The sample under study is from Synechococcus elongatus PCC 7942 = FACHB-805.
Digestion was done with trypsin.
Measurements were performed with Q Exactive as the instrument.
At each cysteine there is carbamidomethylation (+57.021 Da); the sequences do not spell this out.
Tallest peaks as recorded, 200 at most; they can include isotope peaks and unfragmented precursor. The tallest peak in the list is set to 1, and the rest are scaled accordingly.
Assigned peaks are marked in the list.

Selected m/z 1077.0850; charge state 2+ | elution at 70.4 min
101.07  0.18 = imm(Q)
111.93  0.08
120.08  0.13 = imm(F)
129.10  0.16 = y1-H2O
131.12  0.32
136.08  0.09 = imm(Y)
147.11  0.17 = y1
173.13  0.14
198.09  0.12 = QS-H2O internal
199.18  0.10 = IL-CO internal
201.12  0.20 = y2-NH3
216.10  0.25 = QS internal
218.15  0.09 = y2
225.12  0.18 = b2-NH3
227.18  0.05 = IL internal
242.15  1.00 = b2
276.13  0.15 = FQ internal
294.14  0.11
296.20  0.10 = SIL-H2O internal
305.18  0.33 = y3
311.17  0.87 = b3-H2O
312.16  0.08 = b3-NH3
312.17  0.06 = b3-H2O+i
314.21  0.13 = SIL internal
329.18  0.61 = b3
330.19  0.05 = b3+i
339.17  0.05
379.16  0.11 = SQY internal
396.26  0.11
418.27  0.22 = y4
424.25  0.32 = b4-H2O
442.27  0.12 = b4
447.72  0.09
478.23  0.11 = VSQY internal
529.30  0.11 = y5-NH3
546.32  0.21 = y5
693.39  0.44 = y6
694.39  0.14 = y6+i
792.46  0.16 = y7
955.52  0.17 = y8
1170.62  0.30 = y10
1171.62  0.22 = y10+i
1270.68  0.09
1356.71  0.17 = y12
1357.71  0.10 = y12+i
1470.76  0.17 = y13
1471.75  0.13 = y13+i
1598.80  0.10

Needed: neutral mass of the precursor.
Evaluating 2 × (m/z − 1.00728) gives 2152.155 Da.

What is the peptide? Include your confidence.
- LQSILQNSVSQYVFQLSAK (99%)

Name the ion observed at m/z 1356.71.
m/z 1356.71 represents y12, namely the last 12 residues (SVSQYVFQLSAK), charge 1+.

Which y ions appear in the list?
y1, y2, y3, y4, y5, y6, y7, y8, y10, y12 and y13.

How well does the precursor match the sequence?
The error is +1.2 ppm relative to the theoretical m/z of 1077.0837.

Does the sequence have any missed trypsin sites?
Missed sites: 0.